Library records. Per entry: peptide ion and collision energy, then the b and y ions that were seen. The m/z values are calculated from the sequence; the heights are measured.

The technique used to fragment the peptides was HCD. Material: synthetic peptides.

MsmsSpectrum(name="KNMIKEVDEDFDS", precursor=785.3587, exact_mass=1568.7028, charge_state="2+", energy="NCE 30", peaks=[(106.050, 92, "y1"), (221.077, 439, "y2"), (243.145, 174, "b2"), (368.145, 122, "y3"), (374.186, 194, "b3"), (422.241, 41, "b7²⁺"), (479.755, 184, "b8²⁺"), (483.172, 51, "y4"), (487.270, 531, "b4"), (544.276, 204, "b9²⁺"), (601.790, 1000, "b10²⁺"), (615.365, 265, "b5"), (675.324, 296, "b11²⁺"), (727.242, 41, "y6"), (732.837, 959, "b12²⁺"), (744.407, 194, "b6"), (843.476, 276, "b7"), (958.503, 235, "b8"), (1083.448, 214, "y9"), (1087.545, 214, "b9"), (1196.532, 61, "y10"), (1202.572, 357, "b10"), (1327.572, 61, "y11"), (1349.641, 71, "b11"), (1441.615, 82, "y12")])

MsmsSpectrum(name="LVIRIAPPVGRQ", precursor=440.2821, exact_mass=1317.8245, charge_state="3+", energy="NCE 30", peaks=[(147.076, 100, "y1"), (213.160, 130, "b2"), (241.676, 110, "b4²⁺"), (278.664, 120, "y5²⁺"), (298.218, 70, "b5²⁺"), (327.190, 510, "y6²⁺"), (333.737, 120, "b6²⁺"), (360.199, 240, "y3"), (382.263, 90, "b7²⁺"), (459.267, 300, "y4"), (482.345, 160, "b4"), (497.301, 30, "y9²⁺"), (553.843, 800, "y10²⁺"), (556.320, 1000, "y5"), (595.429, 130, "b5"), (603.378, 290, "y11²⁺"), (653.373, 280, "y6"), (666.466, 720, "b6"), (763.519, 10, "b7"), (837.494, 20, "y8")])

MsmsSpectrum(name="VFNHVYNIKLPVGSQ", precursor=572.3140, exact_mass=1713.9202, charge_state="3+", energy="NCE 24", peaks=[(147.076, 1000, "y1"), (234.108, 320, "y2"), (247.144, 40, "b2"), (291.130, 120, "y3"), (437.714, 40, "b7²⁺"), (487.251, 70, "y5"), (494.256, 20, "b8²⁺"), (498.246, 40, "b4"), (558.303, 20, "b9²⁺"), (597.314, 70, "b5"), (600.335, 50, "y6"), (614.846, 70, "b10²⁺"), (663.372, 30, "b11²⁺"), (712.906, 120, "b12²⁺"), (728.430, 80, "y7"), (734.899, 10, "y13²⁺"), (741.417, 140, "b13²⁺"), (760.378, 40, "b6"), (784.933, 200, "b14²⁺"), (808.433, 20, "y14²⁺"), (874.421, 70, "b7"), (987.505, 160, "b8"), (1228.684, 10, "b10")])

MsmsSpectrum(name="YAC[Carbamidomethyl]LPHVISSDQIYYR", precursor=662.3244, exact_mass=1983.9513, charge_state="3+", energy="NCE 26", peaks=[(175.119, 30, "y1"), (235.108, 280, "b2"), (338.182, 50, "y2"), (371.671, 120, "b6²⁺"), (395.138, 140, "b3"), (421.205, 100, "b7²⁺"), (477.747, 30, "b8²⁺"), (501.246, 220, "y3"), (508.222, 60, "b4"), (614.330, 130, "y4"), (622.292, 40, "b11²⁺"), (686.322, 40, "b12²⁺"), (690.849, 100, "y11²⁺"), (739.375, 540, "y12²⁺"), (742.388, 120, "y5"), (795.917, 140, "y13²⁺"), (841.403, 60, "b7"), (857.415, 60, "y6"), (875.933, 1000, "y14²⁺"), (911.451, 500, "y15²⁺"), (944.447, 100, "y7"), (954.487, 40, "b8"), (1031.479, 290, "y8"), (1041.519, 10, "b9"), (1144.563, 260, "y9"), (1243.632, 100, "y10"), (1371.636, 30, "b12"), (1477.743, 30, "y12")])

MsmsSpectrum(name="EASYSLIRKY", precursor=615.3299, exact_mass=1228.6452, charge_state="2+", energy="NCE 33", peaks=[(182.081, 90, "y1"), (201.087, 160, "b2"), (288.119, 130, "b3"), (310.176, 70, "y2"), (346.726, 10, "y5²⁺"), (390.242, 70, "y6²⁺"), (466.277, 210, "y3"), (471.774, 120, "y7²⁺"), (515.290, 260, "y8²⁺"), (524.793, 80, "b9²⁺"), (550.809, 140, "y9²⁺"), (579.361, 310, "y4"), (692.445, 350, "y5"), (779.477, 1000, "y6"), (920.484, 30, "b8"), (942.541, 380, "y7"), (1029.573, 460, "y8"), (1048.579, 30, "b9"), (1100.610, 40, "y9")])

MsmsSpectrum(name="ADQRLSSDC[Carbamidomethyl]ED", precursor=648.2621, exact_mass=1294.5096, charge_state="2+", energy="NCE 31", peaks=[(134.045, 160, "y1"), (187.071, 160, "b2"), (263.087, 140, "y2"), (336.177, 40, "b6²⁺"), (423.118, 260, "y3"), (437.207, 160, "b8²⁺"), (471.231, 260, "b4"), (517.222, 140, "b9²⁺"), (538.145, 80, "y4"), (581.743, 30, "b10²⁺"), (584.315, 330, "b5"), (671.347, 480, "b6"), (712.209, 40, "y6"), (758.379, 200, "b7"), (873.406, 1000, "b8"), (981.394, 60, "y8"), (1033.437, 490, "b9"), (1109.453, 50, "y9"), (1162.479, 50, "b10")])